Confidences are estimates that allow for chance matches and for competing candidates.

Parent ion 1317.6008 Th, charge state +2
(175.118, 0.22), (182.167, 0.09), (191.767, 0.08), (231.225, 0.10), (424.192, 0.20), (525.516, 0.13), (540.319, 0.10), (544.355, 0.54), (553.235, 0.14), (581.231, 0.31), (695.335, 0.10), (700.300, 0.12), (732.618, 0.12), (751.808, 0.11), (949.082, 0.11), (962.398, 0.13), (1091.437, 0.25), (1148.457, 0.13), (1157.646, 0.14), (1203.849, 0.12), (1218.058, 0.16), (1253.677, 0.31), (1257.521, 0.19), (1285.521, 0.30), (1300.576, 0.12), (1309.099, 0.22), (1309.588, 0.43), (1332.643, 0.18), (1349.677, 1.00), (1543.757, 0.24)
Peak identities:
* 175.12 = y1
* 544.36 = y4
* 553.24 = a5
* 581.23 = b5
* 962.40 = b8
* 1091.44 = b9
* 1148.46 = b10
* 1257.52 = a11
* 1285.52 = b11
* 1332.64 = y11-NH3
* 1349.68 = y11
* 1543.76 = y13
Putative IDs: {"AENHEFSFEGHPNNTTYDQLKR": "90%"}
Modifications: none
Error: -0.9 ppm
Matched intensity: 57%
Backbone bonds with an ion: 7 of 21
Species: Flavobacterium johnsoniae
Measured neutral mass: 2633.187 Da

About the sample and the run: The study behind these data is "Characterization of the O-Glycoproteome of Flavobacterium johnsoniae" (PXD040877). Derived from Flavobacterium johnsoniae UW101. Sample details: strain: UW101; extract: SDS-PAGE gel bands, trypsin digest. Proteins were digested with trypsin. The measurements were made on Orbitrap Fusion Lumos.